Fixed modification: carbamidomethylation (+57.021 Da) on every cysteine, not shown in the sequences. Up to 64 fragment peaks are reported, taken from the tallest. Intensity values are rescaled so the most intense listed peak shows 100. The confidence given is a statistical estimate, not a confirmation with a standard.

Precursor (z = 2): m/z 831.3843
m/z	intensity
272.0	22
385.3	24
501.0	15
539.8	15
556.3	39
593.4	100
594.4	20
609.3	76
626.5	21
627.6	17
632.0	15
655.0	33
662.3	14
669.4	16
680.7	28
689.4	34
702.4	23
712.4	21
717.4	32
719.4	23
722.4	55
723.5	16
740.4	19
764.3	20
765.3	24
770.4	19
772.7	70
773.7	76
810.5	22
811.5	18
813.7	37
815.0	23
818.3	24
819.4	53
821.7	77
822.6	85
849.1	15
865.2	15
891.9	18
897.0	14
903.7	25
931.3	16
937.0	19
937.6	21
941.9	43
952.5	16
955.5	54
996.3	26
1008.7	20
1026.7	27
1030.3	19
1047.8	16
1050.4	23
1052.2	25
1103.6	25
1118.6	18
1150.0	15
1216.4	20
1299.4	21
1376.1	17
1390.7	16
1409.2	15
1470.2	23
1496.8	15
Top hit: ADGS[Phospho]PQAGASALGNLPR
Est. probability: 99%
PTMs: phosphorylation on S4 | Elemental formula: C65H109N22O27P | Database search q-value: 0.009 | Order not fixed by the main ion series: A1-S4, P5-Q6, A9-S10, G13-N14, P16-R17
Fragment matches:
272.0	22	y(2)+
385.3	24	y(3)+
501.0	15	unknown
539.8	15	unknown
556.3	39	y(5)+
593.4	100	unknown
594.4	20	unknown
609.3	76	b(7)-H3PO4+
626.5	21	y(13)++
627.6	17	unknown
632.0	15	unknown
655.0	33	unknown
662.3	14	unknown
669.4	16	y(6)+
680.7	28	unknown
689.4	34	y(15)-H3PO4++ or b(7)-H2O+
702.4	23	unknown
712.4	21	unknown
717.4	32	unknown
719.4	23	unknown
722.4	55	y(7)-H2O+
723.5	16	y(7)-H2O+ isotope
740.4	19	y(7)+
764.3	20	b(8)+
765.3	24	unknown
770.4	19	unknown
772.7	70	unknown
773.7	76	unknown
810.5	22	y(8)-NH3+
811.5	18	unknown
813.7	37	unknown
815.0	23	unknown
818.3	24	b(9)-NH3+
819.4	53	unknown
821.7	77	unknown
822.6	85	parent-H2O++
849.1	15	unknown
865.2	15	unknown
891.9	18	unknown
897.0	14	unknown
903.7	25	unknown
931.3	16	unknown
937.0	19	unknown
937.6	21	y(10)-H2O+
941.9	43	unknown
952.5	16	unknown
955.5	54	y(10)+
996.3	26	unknown
1008.7	20	unknown
1026.7	27	y(11)+
1030.3	19	unknown
1047.8	16	unknown
1050.4	23	unknown
1052.2	25	unknown
1103.6	25	unknown
1118.6	18	unknown
1150.0	15	unknown
1216.4	20	unknown
1299.4	21	unknown
1376.1	17	unknown
1390.7	16	b(15)+
1409.2	15	unknown
1470.2	23	unknown
1496.8	15	unknown

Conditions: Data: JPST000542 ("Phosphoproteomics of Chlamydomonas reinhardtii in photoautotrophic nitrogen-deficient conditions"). Recorded for this sample: organism: Chlamydomonas reinhardtii; material: cells; genotype: wild type; medium: photoautotrophic, nitrogen-deficient, air with 5% CO2. The sample was digested using trypsin. The measurements were made on LTQ Orbitrap. Fragments were measured at unit resolution, so match them within 0.5 m/z.